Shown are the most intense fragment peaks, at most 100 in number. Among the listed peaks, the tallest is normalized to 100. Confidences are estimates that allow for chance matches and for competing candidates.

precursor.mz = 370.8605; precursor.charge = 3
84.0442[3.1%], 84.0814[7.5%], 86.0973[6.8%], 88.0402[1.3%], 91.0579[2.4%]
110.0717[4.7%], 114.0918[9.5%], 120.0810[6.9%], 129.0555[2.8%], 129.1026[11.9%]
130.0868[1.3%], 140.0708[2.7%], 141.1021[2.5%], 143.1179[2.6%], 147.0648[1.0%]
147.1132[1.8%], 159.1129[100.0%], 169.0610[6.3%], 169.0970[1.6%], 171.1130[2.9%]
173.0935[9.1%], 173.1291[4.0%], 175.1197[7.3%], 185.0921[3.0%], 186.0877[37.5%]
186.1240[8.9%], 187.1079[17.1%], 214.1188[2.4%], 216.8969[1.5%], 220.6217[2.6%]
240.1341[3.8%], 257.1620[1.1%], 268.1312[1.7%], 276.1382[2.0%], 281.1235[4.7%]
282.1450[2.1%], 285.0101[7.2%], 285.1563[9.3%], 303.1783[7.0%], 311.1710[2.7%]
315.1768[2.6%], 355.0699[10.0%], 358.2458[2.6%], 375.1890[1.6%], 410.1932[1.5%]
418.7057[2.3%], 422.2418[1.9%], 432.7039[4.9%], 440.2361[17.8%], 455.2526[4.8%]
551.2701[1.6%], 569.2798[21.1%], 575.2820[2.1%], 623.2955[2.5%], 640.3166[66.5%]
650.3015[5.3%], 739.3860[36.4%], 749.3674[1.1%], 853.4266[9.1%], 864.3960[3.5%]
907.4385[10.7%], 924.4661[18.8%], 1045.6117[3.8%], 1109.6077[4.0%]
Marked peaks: 175.1197 -> y1 +R, 303.1783 -> y2 +Q, 440.2361 -> y3 +H, 220.6217 -> y3²⁺, 569.2798 -> y4 +E, 640.3166 -> y5 +A, 739.3860 -> y6 +V, 853.4266 -> y7 +N, 924.4661 -> y8 +A, 187.1079 -> b2 +SV, 551.2701 -> y4-H2O, 276.1382 -> y4-H2O²⁺, 623.2955 -> y5-NH3, 418.7057 -> y7-NH3²⁺, 907.4385 -> y8-NH3, 169.0970 -> b2-H2O, 240.1341 -> b3-H2O, 159.1129 -> a2, 143.1179 -> internal VA-CO, 171.1130 -> internal VA, 186.0877 -> internal AN, 186.1240 -> internal NV-CO, 214.1188 -> internal NV, 285.1563 -> internal VAN, 84.0442 -> E-H2O immonium, 110.0717 -> H immonium
Top hit: SVANVAEHQR
Chance of being right: 99%
Runners-up: nothing close
Modifications: none | Calculated mass: 1109.5578 Da | Backbone bonds with an ion: 8 of 9 | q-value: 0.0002 | Precursor neutral mass: 1109.560 Da | Residues whose order the peaks leave open: S1-V2

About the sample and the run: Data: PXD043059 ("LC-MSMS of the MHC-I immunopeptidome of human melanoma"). organism=Homo sapiens. Sample details: extract: MHC class I immunoprecipitated peptides. No protease step here; the peptides were measured undigested. The spectra were recorded on orbitrap.